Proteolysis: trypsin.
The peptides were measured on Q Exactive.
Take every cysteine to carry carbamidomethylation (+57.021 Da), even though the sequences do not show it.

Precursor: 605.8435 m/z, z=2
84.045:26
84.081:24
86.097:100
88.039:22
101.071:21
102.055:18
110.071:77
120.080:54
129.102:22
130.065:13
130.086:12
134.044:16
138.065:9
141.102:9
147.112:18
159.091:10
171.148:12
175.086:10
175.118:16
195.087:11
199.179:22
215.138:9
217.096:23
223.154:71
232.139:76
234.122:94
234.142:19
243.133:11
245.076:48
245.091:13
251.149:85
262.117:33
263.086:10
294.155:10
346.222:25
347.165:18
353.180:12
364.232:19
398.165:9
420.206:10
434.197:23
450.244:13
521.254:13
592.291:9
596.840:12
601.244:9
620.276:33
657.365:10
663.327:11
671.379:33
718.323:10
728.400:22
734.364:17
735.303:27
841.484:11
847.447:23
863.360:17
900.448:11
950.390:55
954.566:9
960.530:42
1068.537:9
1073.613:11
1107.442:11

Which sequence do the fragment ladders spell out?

The neutral mass is 1209.672 Da for the 2+ precursor at m/z 605.8435.

y ions: C-terminus first, starting mass water plus a proton (19.018):
y1 147.112: +128.094 = K
y2 234.142: +87.030 = S
y? 420.206: +186.064 = perhaps W, or A + D, or E + G (order unknown)
y? 521.254: +101.048 = T
y? 592.291: +71.037 = A
y? 663.327: +71.036 = A
y? 734.364: +71.037 = A
y? 847.447: +113.083 = L/I
y? 960.530: +113.083 = L/I
y? 1073.613: +113.083 = L/I
Beyond the last y ion, up to the whole peptide (MH+): 137.07 = H

Start at 1.007 (a proton) and follow the b series from the N-terminus:
b2 251.149: +250.142 = perhaps H + L/I (order unknown)
b3 364.232: +113.083 = L/I

So far the sequence reads HLLLAAAT[gap 186.064]SK, with masses in place of the unread parts. L = Leu or Ile.

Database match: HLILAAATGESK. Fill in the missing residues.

- GE: calculated 186.064, observed 186.064
Whole peptide: calculated 1209.672 Da, measured 1209.672.

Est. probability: 99%
Peak annotations:
ion	m/z
y1+ +K	147.112
y2+ +S	234.142
y4+ +GE	420.206
y5+ +T	521.254
y6+ +A	592.291
y7+ +A	663.327
y8+ +A	734.364
y9+ +L	847.447
y10+ +I	960.530
y11+ +L	1073.613
b2+ +HL	251.149
b3+ +I	364.232
y1-H2O+	129.102
y1-NH3+	130.086
b3-H2O+	346.222
a2+	223.154
parent-H2O++	596.840
imm E-H2O	84.045
imm K-NH3	84.081
imm L/I	86.097
imm E	102.055
imm H	110.071